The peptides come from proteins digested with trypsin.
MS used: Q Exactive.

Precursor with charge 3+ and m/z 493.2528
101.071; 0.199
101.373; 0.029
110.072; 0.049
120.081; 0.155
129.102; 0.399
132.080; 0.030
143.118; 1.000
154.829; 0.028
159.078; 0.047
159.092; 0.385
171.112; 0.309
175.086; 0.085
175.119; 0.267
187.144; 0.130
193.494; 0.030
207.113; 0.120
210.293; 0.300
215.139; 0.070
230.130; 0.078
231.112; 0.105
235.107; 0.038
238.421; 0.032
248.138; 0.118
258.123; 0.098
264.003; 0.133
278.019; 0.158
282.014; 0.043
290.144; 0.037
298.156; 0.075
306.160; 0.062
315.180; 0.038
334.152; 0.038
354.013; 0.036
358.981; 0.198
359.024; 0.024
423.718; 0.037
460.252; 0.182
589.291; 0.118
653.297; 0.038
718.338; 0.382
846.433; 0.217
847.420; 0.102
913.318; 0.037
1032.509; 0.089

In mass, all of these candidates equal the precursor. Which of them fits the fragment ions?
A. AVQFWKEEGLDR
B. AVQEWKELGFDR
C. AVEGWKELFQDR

It is A, AVQFWKEEGLDR. Matched b and y fragment ions: 9 for A, 3 for B and 3 for C.

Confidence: 0.99
Peak labels: 101.071 -> imm Q; 120.081 -> imm F; 143.118 -> a2; 159.092 -> imm W; 171.112 -> b2; 175.119 -> y1; 290.144 -> y2; 306.160 -> int(FW-CO); 315.180 -> int(WK); 334.152 -> int(FW); 423.718 -> y7²⁺; 460.252 -> y4; 589.291 -> y5; 718.338 -> y6; 846.433 -> y7; 1032.509 -> y8